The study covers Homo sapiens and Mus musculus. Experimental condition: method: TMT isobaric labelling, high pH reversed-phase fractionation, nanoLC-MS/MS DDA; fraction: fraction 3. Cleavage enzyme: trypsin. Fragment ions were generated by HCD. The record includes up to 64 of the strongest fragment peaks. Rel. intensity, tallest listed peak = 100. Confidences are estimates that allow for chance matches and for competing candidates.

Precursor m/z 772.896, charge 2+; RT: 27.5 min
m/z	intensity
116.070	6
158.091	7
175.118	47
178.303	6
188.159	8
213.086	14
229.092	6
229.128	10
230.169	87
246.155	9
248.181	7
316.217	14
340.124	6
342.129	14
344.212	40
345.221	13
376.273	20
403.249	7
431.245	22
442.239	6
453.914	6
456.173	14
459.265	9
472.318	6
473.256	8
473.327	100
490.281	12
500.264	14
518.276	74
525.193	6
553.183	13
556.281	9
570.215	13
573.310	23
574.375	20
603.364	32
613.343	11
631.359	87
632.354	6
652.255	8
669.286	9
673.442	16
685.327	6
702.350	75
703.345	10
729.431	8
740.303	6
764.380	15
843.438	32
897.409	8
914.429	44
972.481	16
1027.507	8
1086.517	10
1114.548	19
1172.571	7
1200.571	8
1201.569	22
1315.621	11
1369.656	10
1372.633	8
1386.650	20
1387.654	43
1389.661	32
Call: (+229.16)-NSSLPDENNVAR, probability 0.99
Modified residues: a TMT 6/10/11-plex tag on the N-terminus
Backbone bonds with an ion: 10 of 11
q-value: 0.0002
Protein: Ecotropic viral integration site 5 like (Evi5l, H3BKQ3)
Protein's organism: Mus musculus
Peak labels:
158.09 → y1-NH3+
175.12 → y1+
213.09 → PD internal
229.09 → NN internal
229.13 → y2-NH3+
230.17 → whole tag
246.16 → y2+
316.22 → a1+
342.13 → PDE internal
344.21 → b1+
345.22 → y3+
403.25 → a2+
431.25 → b2+
442.24 → y4-NH3+
456.17 → PDEN internal
459.27 → y4+
490.28 → a3+
500.26 → b3-H2O+
518.28 → b3+
556.28 → y5-NH3+
570.22 → PDENN internal
573.31 → y5+
603.36 → a4+
613.34 → b4-H2O+
631.36 → b4+
669.29 → PDENNV internal
685.33 → y6-NH3+
702.35 → y6+
764.38 → p-NH3++
843.44 → b6+
897.41 → y8-NH3+
914.43 → y8+
972.48 → b7+
1027.51 → y9+
1086.52 → b8+
1114.55 → y10+
1172.57 → a9+
1200.57 → b9+
1201.57 → y11+